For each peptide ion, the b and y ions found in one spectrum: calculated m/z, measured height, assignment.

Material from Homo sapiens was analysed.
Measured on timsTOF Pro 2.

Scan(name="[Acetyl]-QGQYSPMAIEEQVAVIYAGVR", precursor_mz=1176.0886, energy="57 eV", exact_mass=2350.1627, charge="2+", ms2={331.209: (7705, "y3"), 402.246: (6470, "y4"), 565.309: (7236, "y5"), 678.393: (7119, "y6"), 777.462: (3589, "y7"), 848.499: (10000, "y8"), 905.382: (5352, "b8"), 947.567: (2412, "y9"), 1018.466: (6235, "b9"), 1075.626: (2942, "y10"), 1147.509: (4587, "b10"), 1333.711: (5000, "y12"), 1404.610: (4058, "b12"), 1446.795: (5884, "y13"), 1503.678: (5176, "b13")})

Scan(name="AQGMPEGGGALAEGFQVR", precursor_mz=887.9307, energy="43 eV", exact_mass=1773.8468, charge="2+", ms2={257.124: (8940, "b3"), 388.165: (2000, "b4"), 485.218: (2118, "b5"), 549.314: (3823, "y4"), 606.336: (6001, "y5"), 614.260: (5293, "b6"), 671.282: (4177, "b7"), 728.303: (8115, "b8"), 735.378: (10000, "y6"), 806.416: (7998, "y7"), 856.362: (6001, "b10"), 919.500: (3882, "y8"), 990.537: (3472, "y9"), 1104.580: (4824, "y11"), 1161.601: (4058, "y12"), 1290.644: (1294, "y13"), 1387.696: (5117, "y14")})

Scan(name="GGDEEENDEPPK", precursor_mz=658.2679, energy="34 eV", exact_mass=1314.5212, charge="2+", ms2={244.166: (10000, "y2"), 341.218: (887, "y3"), 470.261: (8789, "y4"), 585.288: (4194, "y5"), 699.331: (6611, "y6"), 828.373: (6050, "y7"), 846.275: (2661, "b8"), 957.416: (5967, "y8"), 975.317: (4678, "b9"), 1086.459: (3628, "y9")})

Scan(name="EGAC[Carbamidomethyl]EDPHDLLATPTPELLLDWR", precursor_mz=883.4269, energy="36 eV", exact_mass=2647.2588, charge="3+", ms2={361.198: (6768, "y2"), 476.225: (3772, "y3"), 589.309: (4790, "y4"), 620.340: (7485, "y10^2"), 654.780: (10000, "b12^2"), 662.209: (4011, "b6"), 670.864: (7666, "y11^2"), 702.393: (2036, "y5"), 705.304: (6768, "b13^2"), 896.320: (3772, "b8"), 1030.486: (3953, "b19^2"), 1041.573: (6406, "y8"), 1142.620: (5029, "y9"), 1239.673: (4910, "y10"), 1308.552: (1976, "b12"), 1340.721: (2695, "y11"), 1607.701: (4431, "b15")})

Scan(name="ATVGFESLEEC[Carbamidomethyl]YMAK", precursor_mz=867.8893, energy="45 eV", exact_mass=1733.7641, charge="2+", ms2={476.250: (5020, "b5"), 605.293: (3906, "b6"), 672.284: (10000, "y5"), 801.327: (5581, "y6"), 805.409: (3262, "b8"), 930.370: (3091, "y7"), 1043.454: (2661, "y8"), 1130.486: (2747, "y9"), 1223.525: (3262, "b11"), 1259.528: (3992, "y10"), 1463.618: (3562, "y12")})